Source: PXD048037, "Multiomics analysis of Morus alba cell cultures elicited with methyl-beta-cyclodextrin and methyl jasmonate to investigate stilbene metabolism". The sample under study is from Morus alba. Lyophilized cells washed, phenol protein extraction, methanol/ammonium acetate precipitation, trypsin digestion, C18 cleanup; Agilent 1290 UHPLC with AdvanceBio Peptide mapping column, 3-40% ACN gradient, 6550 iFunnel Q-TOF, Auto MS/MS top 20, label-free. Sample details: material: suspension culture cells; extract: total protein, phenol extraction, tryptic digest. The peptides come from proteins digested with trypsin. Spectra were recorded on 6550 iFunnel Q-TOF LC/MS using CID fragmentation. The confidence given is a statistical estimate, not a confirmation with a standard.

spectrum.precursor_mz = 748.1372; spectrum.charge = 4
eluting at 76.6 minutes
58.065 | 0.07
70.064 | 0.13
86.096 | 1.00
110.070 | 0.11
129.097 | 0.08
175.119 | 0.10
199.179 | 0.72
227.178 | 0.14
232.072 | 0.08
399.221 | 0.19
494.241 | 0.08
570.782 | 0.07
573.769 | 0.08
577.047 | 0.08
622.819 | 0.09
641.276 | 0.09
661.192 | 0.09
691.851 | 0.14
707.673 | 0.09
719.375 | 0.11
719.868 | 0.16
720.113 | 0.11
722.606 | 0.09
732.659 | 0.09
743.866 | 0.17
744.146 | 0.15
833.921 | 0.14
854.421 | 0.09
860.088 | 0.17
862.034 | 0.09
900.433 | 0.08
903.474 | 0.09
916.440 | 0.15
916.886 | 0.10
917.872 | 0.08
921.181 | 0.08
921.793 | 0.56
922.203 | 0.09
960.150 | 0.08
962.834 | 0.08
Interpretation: LIGQFNYHHTIGDIHAFIDASRPGGPR
Confidence: 60%
Observed mass: 2988.520 Da
Interpreted peaks:
m/z 86.096: immonium L/I
m/z 199.179: a2
m/z 921.793: y25+++
m/z 399.221: y8++
m/z 860.088: y23+++
m/z 743.866: parent-NH3++++
m/z 719.868: y26++++
m/z 227.178: b2
m/z 70.064: immonium P
m/z 720.113: y26++++ isotope
m/z 110.070: immonium H
m/z 175.119: y1